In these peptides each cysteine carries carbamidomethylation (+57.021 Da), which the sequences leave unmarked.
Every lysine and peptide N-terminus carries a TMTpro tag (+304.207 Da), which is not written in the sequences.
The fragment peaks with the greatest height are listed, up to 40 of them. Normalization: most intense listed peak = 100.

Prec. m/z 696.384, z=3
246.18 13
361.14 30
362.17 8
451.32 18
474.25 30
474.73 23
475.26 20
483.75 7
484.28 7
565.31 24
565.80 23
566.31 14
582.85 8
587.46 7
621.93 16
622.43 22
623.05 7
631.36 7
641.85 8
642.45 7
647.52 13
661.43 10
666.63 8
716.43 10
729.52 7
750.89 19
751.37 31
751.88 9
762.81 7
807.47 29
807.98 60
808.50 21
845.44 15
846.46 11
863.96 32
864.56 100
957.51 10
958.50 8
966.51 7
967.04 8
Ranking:
1. ASLAFTAYLEELIDAR (very likely, 90%)
Modified residues: only the fixed ones
Calculated monoisotopic mass: 2086.1271 Da
Bonds covered: 9 of 15
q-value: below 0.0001
From protein: Putative cytochrome P450 hydroxylase (KY5_4263, A0A291QC48)
Location: 197-212
Organism: Streptomyces formicae
Neutral mass: 2086.130 Da
Ion assignments: 863.96: b13(2+) | 751.37: b11(2+) | 361.14: y3 | 474.25: y4 | 807.47: b12(2+) | 565.31: b8(2+) | 621.93: b9(2+) | 845.44: y7 | 246.18: y2 | 647.52: y11(2+) or b4 | 957.51: b15(2+) | 716.43: y6 | 362.17: y3 iso1 | 587.46: y5 | 966.51: b7

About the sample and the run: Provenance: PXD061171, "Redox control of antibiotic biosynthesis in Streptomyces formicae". Organism: Streptomyces formicae. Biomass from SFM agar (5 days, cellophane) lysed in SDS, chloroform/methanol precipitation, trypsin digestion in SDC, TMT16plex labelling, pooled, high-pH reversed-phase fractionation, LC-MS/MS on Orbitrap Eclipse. The sample: material: whole-cell biomass; medium: SFM agar; time: 5 days growth. Digested with trypsin. Recorded with CID fragmentation (instrument: Orbitrap Eclipse). Fragment tolerance: 0.5 m/z.